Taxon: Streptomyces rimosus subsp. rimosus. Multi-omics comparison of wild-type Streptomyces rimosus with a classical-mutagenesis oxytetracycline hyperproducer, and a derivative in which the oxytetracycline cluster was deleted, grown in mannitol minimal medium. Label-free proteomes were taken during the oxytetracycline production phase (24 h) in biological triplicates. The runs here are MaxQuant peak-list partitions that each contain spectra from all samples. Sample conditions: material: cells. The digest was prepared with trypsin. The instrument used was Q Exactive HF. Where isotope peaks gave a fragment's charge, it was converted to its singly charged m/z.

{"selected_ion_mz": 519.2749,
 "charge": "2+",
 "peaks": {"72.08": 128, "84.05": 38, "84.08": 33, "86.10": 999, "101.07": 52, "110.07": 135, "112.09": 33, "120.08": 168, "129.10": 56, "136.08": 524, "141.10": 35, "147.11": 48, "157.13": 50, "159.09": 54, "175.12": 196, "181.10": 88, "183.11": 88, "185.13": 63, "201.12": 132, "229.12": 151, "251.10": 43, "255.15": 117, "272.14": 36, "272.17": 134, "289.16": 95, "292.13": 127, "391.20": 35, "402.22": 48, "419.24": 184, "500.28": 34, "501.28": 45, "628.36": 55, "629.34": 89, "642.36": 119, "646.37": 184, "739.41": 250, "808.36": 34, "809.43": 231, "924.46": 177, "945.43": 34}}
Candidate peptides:
#1 LDYQVFPR (prob. 0.99)
Chemical formula: C49H72N12O13 | Monoisotopic mass: 1036.5342 Da | Error: +1.0 ppm | Bond coverage: 6 of 7 | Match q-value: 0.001
Fragment ions: 86.10 -> Imm-L/I, 136.08 -> Imm-Y, 809.43 -> y6, 175.12 -> y1, 419.24 -> y3, 646.37 -> y5, 924.46 -> y7, 120.08 -> Imm-F, 229.12 -> b2, 272.17 -> y2, 201.12 -> a2, 72.08 -> Imm-V, 292.13 -> int YQ, 255.15 -> y2-NH3, 629.34 -> y5-NH3, 101.07 -> Imm-Q, 402.22 -> y3-NH3, 501.28 -> y4-NH3, 84.05 -> Imm-Q-NH3, 391.20 -> int YQV, 112.09 -> Imm-R-NH3